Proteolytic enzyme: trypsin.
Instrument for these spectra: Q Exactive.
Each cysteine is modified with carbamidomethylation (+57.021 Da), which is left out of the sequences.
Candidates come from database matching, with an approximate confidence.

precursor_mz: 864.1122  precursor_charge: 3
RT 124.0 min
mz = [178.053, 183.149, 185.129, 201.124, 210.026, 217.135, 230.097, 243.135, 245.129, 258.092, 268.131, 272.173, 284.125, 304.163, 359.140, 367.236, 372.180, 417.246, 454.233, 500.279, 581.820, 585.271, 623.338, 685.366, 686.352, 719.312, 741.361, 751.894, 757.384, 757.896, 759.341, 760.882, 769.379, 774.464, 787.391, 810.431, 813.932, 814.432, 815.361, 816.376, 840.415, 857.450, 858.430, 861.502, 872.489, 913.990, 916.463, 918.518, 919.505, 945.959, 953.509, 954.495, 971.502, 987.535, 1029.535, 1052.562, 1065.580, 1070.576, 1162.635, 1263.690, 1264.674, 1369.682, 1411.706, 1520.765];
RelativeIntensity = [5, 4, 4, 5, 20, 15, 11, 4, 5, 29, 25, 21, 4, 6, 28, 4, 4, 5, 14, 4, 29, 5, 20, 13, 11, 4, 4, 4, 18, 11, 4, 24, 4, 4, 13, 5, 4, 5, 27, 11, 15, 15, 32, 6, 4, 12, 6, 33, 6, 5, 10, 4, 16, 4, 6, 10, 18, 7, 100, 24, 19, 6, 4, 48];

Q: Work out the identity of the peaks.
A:
1162.635 y10
1520.765 y13
918.518 y8
858.430 b9
258.092 internal-PC
581.820 y10^2
359.140 internal-PCT
760.882 y13^2
1263.690 y11
623.338 y11-H2O^2
1065.580 y9
971.502 b10
840.415 b9-H2O
217.135 internal-PF-CO
454.233 b5-H2O
787.391 b8
686.352 b7
230.097 internal-PC-CO
953.509 b10-H2O
1052.562 b11-H2O
1070.576 b11
861.502 y7
304.163 y2
245.129 internal-PF
417.246 y3
810.431 y14^2
751.894 y13-H2O^2
774.464 y6
185.129 b2
769.379 b8-H2O
243.135 internal-IE

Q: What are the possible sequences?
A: LATGEVDTALVPCTPFGSMLLIER
Est. probability: 0.99